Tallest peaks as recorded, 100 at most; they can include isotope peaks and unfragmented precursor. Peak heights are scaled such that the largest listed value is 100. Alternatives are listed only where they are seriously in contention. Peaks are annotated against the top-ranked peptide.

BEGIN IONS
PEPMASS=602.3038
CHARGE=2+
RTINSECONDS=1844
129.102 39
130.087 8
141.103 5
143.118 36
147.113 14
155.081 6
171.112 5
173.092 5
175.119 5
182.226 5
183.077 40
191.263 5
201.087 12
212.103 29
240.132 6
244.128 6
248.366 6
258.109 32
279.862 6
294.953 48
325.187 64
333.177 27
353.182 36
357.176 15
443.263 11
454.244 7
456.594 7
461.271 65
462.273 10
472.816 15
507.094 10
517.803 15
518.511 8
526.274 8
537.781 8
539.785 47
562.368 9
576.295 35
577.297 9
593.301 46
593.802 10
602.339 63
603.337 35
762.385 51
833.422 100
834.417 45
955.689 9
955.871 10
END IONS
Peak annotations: y1 147.113, y3 333.177, y4 461.271, y5 576.295, y6 762.385, y7 833.422, y10++ 537.781, b2 201.087, b3 258.109, y1-H2O 129.102, y1-NH3 130.087, y4-H2O 443.263, b2-H2O 183.077, b4-H2O 353.182, a2 173.092, prec-H2O++ 593.301, int(GI-CO) 143.118, int(GI) 171.112, int(DK) 244.128, y4 M+1 462.273, y5 M+1 577.297, prec-H2O++ M+1 593.802
Best match: EAGIAWDKGEK (prob. 99%)
PTMs: none | Formula: C53H82N14O18 | Precursor error: -0.1 ppm | Matched intensity: 55% | Protein match: Integrator complex subunit 1 (INTS1, Q8N201) | Position in protein: 559-569 | Species: Homo sapiens | Observed mass: 1202.593 Da | Order not shown by the fragments: G9-E10

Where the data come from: Source species: Homo sapiens. Digested with trypsin. The fragmentation method was HCD.